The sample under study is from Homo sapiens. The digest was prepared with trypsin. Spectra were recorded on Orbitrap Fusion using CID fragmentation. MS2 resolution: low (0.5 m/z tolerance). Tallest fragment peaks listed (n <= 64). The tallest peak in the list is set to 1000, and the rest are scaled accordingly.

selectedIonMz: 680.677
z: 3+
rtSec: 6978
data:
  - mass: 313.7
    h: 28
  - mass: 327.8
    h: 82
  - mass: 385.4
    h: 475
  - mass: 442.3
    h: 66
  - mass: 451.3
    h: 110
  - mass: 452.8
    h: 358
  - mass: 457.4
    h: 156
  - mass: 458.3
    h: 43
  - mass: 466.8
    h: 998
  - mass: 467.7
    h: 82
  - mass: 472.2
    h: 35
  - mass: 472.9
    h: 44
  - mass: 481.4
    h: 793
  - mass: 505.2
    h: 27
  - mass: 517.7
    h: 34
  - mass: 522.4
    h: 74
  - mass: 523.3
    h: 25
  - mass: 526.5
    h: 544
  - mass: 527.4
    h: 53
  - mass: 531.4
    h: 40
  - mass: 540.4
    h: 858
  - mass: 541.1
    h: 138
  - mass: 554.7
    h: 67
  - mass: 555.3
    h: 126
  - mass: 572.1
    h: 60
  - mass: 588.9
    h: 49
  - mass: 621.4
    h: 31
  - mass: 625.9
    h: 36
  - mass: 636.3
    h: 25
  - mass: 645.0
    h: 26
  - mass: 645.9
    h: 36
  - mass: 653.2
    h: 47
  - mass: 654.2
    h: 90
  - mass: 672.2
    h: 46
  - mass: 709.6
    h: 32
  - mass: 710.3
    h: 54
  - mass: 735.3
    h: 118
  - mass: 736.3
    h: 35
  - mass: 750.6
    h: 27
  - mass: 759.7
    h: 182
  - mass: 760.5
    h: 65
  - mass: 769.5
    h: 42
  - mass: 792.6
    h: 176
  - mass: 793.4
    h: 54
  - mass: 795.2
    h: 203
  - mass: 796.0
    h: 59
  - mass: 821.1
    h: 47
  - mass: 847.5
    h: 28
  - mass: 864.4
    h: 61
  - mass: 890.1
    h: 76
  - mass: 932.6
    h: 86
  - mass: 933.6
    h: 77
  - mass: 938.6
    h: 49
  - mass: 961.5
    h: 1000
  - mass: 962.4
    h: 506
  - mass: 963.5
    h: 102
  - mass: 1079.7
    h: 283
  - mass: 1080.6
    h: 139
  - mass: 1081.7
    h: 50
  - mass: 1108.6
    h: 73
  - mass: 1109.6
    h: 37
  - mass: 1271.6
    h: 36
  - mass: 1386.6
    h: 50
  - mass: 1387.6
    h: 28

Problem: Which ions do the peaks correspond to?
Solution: y4 = 457.4; y6 +YD = 735.3; y7 +E = 864.4; y8 +P = 961.5; y8^2+ = 481.4; y9 +F = 1108.6; y9^2+ = 554.7; y10 +Y = 1271.6; y11 +D = 1386.6; b1 +[+304.2071]-H = 442.3; b3^2+ +LV = 327.8; b4 +D = 769.5; b4^2+ = 385.4; b5 +Y = 932.6; b5^2+ = 466.8; b6 +F = 1079.7; b6^2+ = 540.4; b7^2+ +P = 588.9; b10^2+ +EYD = 792.6; b11^2+ +G = 821.1; y4 M+1 = 458.3; y6 M+1 = 736.3; y8 M+1 = 962.4; b6 M+1 = 1080.6; y9 M+1 = 1109.6; y11 M+1 = 1387.6

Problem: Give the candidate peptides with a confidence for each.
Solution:
1. [+304.2071]-HLVDYFPEYDGPQR [99%]

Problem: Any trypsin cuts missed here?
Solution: No.